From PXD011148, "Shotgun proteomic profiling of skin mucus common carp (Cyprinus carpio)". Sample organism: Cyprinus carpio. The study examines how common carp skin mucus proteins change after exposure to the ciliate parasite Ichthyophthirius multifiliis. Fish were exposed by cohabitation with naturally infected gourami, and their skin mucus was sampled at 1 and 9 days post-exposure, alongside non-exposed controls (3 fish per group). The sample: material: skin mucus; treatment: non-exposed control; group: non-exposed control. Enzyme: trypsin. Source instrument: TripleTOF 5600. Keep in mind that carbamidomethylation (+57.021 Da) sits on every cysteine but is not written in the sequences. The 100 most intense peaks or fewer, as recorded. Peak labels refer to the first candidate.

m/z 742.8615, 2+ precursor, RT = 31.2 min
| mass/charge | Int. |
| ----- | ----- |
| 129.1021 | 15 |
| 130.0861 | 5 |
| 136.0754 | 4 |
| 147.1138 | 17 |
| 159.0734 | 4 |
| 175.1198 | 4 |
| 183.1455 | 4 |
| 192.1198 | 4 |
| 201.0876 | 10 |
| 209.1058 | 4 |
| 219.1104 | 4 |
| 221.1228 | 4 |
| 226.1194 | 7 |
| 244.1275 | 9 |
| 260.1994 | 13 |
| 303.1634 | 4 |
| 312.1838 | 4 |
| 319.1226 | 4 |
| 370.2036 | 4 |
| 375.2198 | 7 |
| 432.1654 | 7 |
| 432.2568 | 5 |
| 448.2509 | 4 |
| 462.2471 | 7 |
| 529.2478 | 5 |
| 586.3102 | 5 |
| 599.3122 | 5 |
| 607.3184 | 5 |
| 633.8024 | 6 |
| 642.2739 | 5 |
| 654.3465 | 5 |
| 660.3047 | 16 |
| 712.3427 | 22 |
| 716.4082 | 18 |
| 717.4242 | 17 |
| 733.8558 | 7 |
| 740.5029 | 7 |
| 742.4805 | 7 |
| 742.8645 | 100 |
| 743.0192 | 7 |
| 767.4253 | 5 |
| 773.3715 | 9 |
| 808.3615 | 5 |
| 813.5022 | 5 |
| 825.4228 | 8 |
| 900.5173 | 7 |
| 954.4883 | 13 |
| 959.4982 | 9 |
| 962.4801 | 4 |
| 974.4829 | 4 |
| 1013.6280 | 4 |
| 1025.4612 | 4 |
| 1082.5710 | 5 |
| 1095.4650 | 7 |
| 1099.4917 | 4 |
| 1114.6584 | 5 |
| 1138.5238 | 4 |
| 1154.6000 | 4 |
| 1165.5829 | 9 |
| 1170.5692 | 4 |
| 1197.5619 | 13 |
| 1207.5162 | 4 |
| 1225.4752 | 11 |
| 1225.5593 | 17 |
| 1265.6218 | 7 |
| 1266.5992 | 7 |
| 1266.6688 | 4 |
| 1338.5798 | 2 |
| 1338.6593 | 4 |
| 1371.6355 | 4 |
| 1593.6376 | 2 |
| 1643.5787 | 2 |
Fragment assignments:
147.1138,y1
260.1994,y2
375.2198,y3
462.2471,y4
712.3427,y6
825.4228,y7
954.4883,y8
1082.5710,y9
599.3122,y10 2+
201.0876,b2
773.3715,b7
1338.5798,b12
129.1021,y1-H2O
130.0861,y1-NH3
607.3184,y5-H2O
1266.5992,y11-H2O
633.8024,y11-H2O 2+
642.2739,b6-H2O
1207.5162,b11-H2O
733.8558,p-H2O 2+
742.8645,p 2+
136.0754,Imm-Y
Call: (ac)-ASSDKEISYSDLK
Confidence: 99%
Modifications: acetylation on the N-terminus
Calculated mass: 1483.7042 Da
Precursor error: +2.8 ppm
Order taken from the database: A1-S2, S8-Y9